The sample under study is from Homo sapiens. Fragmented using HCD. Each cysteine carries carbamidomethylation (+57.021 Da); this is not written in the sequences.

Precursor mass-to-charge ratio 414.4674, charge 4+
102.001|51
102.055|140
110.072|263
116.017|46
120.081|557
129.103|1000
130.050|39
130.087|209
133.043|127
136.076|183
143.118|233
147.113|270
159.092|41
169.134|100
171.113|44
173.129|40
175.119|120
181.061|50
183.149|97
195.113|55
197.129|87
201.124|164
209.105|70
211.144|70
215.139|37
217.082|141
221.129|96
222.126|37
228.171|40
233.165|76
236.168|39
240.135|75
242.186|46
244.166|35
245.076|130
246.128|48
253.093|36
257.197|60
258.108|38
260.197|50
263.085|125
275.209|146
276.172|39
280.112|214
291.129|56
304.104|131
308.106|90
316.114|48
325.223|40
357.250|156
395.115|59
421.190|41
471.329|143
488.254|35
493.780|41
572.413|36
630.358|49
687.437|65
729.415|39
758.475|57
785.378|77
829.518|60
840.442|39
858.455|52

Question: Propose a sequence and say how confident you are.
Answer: CFITFKEEEPVKK
Chance of being right: 0.99

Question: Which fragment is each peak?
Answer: 129.10 [y1-H2O], 120.08 [immonium F], 147.11 [y1], 280.11 [a2], 130.09 [y1-NH3], 357.25 [y3-NH3], 275.21 [y2], 471.33 [y4], 102.06 [immonium E], 133.04 [a1], 308.11 [b2], 257.20 [y2-H2O], 858.46 [y7], 421.19 [b3], 493.78 [y8++], 325.22 [PVK internal], 236.17 [y4++], 729.42 [y6], 840.44 [y7-H2O]

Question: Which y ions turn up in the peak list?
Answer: y1, y2, y4, y6, y7 and y8.

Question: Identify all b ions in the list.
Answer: b2 and b3.